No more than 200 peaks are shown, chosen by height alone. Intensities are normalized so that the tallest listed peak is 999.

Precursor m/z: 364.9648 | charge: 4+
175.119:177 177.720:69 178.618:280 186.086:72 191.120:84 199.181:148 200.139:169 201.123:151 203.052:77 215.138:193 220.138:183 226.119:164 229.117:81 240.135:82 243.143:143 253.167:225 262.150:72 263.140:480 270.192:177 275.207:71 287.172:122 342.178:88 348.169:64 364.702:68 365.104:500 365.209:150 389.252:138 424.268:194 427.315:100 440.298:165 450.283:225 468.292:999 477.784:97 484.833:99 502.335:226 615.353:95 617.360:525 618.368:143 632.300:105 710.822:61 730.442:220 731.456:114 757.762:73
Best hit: AKSPTELLDINKK, probability 99%
Formula: C64H113N17O21
Mass error: +0.3 ppm
Explained intensity: 24%
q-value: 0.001
Order taken from the database: A1-K2, P4-T5, E6-L7
Fragment ions:
* 617.36 = y5
* 502.34 = y4
* 730.44 = y6
* 200.14 = b2
* 243.14 = b5++
* 618.37 = y5 13C
* 389.25 = y3
* 287.17 = b3
* 477.78 = y8-H2O++
* 275.21 = y2

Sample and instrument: The sample material stems from Mustela nigripes. Sample details: material: semen (pooled by diet group); method: C18 nanoLC 60 min, Orbitrap Exploris 480, data-dependent acquisition. Digest: trypsin.